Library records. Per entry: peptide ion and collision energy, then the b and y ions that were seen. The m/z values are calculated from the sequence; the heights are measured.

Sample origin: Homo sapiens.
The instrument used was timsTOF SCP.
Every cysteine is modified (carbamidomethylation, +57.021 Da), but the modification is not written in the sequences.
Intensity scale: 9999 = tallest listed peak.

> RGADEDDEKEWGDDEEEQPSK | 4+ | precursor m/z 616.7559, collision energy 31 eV
(234.14 7709) (y2)
(322.64 5000) (b6^2+)
(331.20 4531) (y3)
(400.19 8749) (b4)
(423.70 4011) (y7^2+)
(459.26 3698) (y4)
(508.72 5991) (b9^2+)
(529.24 4375) (b5)
(538.72 5781) (y9^2+)
(573.24 7553) (b10^2+)
(588.30 9320) (y5)
(644.26 1094) (b6)
(666.28 6039) (b11^2+)
(694.79 9999) (b12^2+)
(717.34 3488) (y6)
(752.30 6821) (b13^2+)
(759.29 5156) (b7)
(788.84 5937) (y13^2+)
(809.82 2917) (b14^2+)
(846.38 4480) (y7)
(874.34 2812) (b15^2+)
(888.33 2187) (b8)
(938.86 1406) (b16^2+)
(961.41 469) (y8)
(1003.38 6406) (b17^2+)
(1016.43 1510) (b9)
(1076.44 1250) (y9)
(1090.42 3386) (y18^2+)
(1133.46 3698) (y10)

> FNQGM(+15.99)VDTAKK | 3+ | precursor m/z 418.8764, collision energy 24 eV
(262.12 5473) (b2)
(275.21 4460) (y2)
(346.24 4460) (y3)
(390.18 6147) (b3)
(433.23 9999) (y8^2+)
(447.20 5673) (b4)
(447.29 5742) (y4)
(554.76 9594) (b10^2+)
(562.32 5947) (y5)
(594.23 4323) (b5)
(661.39 5405) (y6)
(808.42 676) (y7)
(865.44 4797) (y8)

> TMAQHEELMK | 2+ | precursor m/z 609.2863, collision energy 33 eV
(233.10 6830) (b2)
(278.15 8861) (y2)
(304.13 5771) (b3)
(520.28 5283) (y4)
(569.25 6342) (b5)
(698.29 4389) (b6)
(786.38 9999) (y6)
(827.34 4797) (b7)
(914.44 3415) (y7)
(940.42 1544) (b8)
(985.48 6830) (y8)
(1071.46 9594) (b9)

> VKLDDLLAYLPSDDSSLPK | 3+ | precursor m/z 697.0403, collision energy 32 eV
(244.17 369) (y2)
(434.76 5532) (b8^2+)
(473.23 9999) (y9^2+)
(516.29 3935) (b9^2+)
(529.77 4548) (y10^2+)
(531.31 2663) (y5)
(571.31 2622) (b5)
(646.34 3401) (y6)
(684.39 1271) (b6)
(761.37 3564) (y7)
(797.48 1229) (b7)
(848.40 2663) (y8)
(868.51 3730) (b8)
(945.45 3484) (y9)
(1031.58 2254) (b9)
(1144.66 901) (b10)

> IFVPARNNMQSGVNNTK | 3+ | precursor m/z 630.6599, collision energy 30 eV
(261.16 7895) (b2)
(360.23 1521) (b3)
(522.28 9999) (b9^2+)
(717.35 6430) (y13^2+)
(719.37 5790) (y7)
(765.88 7309) (y14^2+)
(815.41 2632) (y15^2+)
(847.43 1637) (y8)
(888.94 5439) (y16^2+)

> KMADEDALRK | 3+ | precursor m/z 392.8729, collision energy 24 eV
(244.17 7675) (y4^2+)
(301.68 6415) (y5^2+)
(303.21 3838) (y2)
(331.18 4443) (b3)
(366.21 9999) (y6^2+)
(416.30 7323) (y3)
(423.72 5351) (y7^2+)
(446.21 4646) (b4)
(459.24 4343) (y8^2+)
(487.34 7021) (y4)
(524.76 5405) (y9^2+)
(575.25 3132) (b5)
(602.36 4697) (y5)
(690.28 2778) (b6)
(731.40 4343) (y6)
(846.43 5908) (y7)
(917.47 4494) (y8)

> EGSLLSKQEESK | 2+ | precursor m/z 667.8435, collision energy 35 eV
(234.14 5317) (y2)
(274.10 3264) (b3)
(363.19 6948) (y3)
(387.19 4262) (b4)
(492.23 4106) (y4)
(500.27 3737) (b5)
(620.29 3105) (y5)
(715.40 5683) (b7)
(748.38 3525) (y6)
(835.42 5209) (y7)
(843.46 3579) (b8)
(948.50 9999) (y8)
(972.50 5107) (b9)
(1101.54 1368) (b10)